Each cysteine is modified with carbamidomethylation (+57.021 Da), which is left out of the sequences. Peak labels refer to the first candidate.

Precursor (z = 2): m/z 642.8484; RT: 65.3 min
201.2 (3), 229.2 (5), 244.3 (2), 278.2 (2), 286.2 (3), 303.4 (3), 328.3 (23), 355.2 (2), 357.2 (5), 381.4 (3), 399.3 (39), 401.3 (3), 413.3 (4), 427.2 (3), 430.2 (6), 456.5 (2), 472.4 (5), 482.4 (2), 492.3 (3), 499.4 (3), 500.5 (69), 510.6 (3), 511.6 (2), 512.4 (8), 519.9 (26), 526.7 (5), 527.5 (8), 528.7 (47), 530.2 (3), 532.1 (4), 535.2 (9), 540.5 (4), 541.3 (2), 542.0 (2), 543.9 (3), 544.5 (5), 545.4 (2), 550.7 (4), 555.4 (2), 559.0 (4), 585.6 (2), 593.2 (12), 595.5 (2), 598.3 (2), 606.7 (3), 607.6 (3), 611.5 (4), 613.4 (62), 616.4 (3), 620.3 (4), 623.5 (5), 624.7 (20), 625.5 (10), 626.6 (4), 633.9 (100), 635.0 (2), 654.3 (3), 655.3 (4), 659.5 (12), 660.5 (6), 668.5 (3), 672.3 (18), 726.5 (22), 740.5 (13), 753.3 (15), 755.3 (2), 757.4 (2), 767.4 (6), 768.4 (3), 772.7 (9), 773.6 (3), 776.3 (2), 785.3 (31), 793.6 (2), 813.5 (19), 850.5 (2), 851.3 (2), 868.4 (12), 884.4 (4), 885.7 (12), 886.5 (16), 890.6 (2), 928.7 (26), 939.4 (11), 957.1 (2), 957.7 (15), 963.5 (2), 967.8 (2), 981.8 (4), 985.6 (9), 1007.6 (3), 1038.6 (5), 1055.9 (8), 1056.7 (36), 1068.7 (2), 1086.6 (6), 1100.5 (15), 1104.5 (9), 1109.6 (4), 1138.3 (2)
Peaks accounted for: {"a2": 201.2, "b2": 229.2, "y2": 328.3, "b3": 357.2, "y3": 399.3, "b4": 472.4, "y4-H2O": 482.4, "y4": 500.5, "y9-H2O²⁺": 519.9, "y9²⁺": 528.7, "y5-H2O": 595.5, "y5": 613.4, "precursor-H2O²⁺": 633.9, "b6-H2O": 654.3, "b6-NH3": 655.3, "b6": 672.3, "y6": 726.5, "a7": 757.4, "b7-H2O": 767.4, "b7": 785.3, "y7": 813.5, "b8-H2O": 868.4, "b8": 886.5, "y8": 928.7, "b9-H2O": 939.4, "y9-H2O": 1038.6, "y9": 1056.7, "b10-H2O": 1086.6, "b10": 1104.5}
Peptide call: VEQDSLLTAFR(+6)
Match confidence: 0.99
Monoisotopic mass: 1283.6817 Da | Mass error: +0.4 ppm | Share of listed intensity explained: 64% | Bond coverage: 9 of 10 | Protein match: Ataxin-10 (Atxn10, P28658) | Protein's organism: Mus musculus | Observed mass: 1283.682 Da

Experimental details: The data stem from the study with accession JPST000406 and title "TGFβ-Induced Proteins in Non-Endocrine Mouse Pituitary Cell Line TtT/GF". This one is from Mus musculus. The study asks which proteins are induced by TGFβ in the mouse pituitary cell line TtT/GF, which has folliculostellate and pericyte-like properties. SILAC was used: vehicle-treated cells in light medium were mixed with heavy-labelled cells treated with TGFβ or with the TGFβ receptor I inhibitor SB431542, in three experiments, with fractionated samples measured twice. Sample details: strain: TtT/GF; material: cultured cells; silac mix: vehicle (light) and SB431542 TGFβ receptor I inhibitor (heavy); fraction: fraction 3. Digestion of the proteins employed trypsin. Acquired on LTQ Orbitrap. The fragment scans are low resolution (about ±0.5 m/z).